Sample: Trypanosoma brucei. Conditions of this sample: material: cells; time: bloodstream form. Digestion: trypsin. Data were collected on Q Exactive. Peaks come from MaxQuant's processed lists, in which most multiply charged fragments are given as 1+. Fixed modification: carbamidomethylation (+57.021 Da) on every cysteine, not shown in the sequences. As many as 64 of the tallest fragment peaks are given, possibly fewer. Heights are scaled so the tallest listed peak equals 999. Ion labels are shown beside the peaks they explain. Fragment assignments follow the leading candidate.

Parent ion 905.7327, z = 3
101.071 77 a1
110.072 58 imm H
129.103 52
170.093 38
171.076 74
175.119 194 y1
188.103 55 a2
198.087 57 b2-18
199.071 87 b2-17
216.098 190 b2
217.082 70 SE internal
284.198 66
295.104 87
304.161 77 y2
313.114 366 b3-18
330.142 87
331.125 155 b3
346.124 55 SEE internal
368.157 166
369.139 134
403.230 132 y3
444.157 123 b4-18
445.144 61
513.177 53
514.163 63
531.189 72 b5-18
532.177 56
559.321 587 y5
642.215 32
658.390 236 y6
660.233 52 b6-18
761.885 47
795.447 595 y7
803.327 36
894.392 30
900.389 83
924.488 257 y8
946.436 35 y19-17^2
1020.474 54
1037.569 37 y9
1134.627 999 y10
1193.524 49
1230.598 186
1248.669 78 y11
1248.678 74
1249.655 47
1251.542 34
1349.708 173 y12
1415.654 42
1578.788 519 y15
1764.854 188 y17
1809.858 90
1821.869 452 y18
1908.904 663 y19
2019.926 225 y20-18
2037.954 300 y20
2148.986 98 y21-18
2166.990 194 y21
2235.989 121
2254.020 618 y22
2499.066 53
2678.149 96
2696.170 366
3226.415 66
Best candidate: QSN[+0.9840]MSEESGGEGGDTNPLEHVGVVER (likely, 75%); alternatively Q[+0.9840]SNMSEESGGEGGDTNPLEHVGVVER (long shot, 25%)
Measured neutral mass: 2714.176 Da